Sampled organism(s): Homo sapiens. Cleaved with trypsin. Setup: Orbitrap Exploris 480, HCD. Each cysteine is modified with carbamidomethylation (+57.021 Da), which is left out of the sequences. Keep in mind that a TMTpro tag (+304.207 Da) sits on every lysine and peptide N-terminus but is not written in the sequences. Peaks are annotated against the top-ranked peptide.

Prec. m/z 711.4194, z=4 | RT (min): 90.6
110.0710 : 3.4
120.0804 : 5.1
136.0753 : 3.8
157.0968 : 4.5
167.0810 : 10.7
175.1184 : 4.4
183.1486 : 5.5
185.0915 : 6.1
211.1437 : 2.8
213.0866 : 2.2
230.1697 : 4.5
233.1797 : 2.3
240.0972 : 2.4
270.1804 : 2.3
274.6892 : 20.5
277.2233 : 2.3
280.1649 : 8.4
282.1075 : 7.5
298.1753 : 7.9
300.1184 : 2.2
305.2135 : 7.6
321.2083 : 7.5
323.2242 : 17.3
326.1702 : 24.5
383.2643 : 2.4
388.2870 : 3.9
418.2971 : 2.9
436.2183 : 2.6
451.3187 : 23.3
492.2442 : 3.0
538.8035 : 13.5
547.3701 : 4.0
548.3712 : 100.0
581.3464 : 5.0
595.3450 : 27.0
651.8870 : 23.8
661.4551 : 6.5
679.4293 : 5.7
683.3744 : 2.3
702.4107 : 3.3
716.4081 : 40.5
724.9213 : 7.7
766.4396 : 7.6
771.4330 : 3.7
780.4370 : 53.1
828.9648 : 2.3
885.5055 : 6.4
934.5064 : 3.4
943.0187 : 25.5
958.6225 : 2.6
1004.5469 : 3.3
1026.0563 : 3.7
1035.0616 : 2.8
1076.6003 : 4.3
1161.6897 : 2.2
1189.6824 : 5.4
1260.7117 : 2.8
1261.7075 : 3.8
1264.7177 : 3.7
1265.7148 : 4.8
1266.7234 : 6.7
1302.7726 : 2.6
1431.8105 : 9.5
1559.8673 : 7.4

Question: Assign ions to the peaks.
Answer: 157.10 -> int PS-CO, 167.08 -> int PS-H2O, 183.15 -> int PL-CO, 185.09 -> int PS, 211.14 -> int PL, 213.09 -> int DP, 274.69 -> y2^2+, 280.16 -> int PSL-H2O, 282.11 -> int DPS-H2O, 298.18 -> int PSL, 300.12 -> int DPS, 305.21 -> tag ion, 326.17 -> int PLD, 451.32 -> y1, 538.80 -> b7^2+, 548.37 -> y2, 595.35 -> b8^2+, 651.89 -> b9^2+, 661.46 -> y3, 716.41 -> b10^2+, 771.43 -> b11-H2O^2+, 780.44 -> b11^2+, 828.96 -> b12^2+, 885.51 -> b13^2+, 934.51 -> b14-NH3^2+, 943.02 -> b14^2+, 958.62 -> y6, 1026.06 -> b16-H2O^2+, 1035.06 -> b16^2+, 1076.60 -> b7, 1161.69 -> a8, 1189.68 -> b8, 1302.77 -> b9, 1431.81 -> b10, 1559.87 -> b11

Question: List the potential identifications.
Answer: RITSEGQILEQPLDPSLIPK
Certainty: 0.99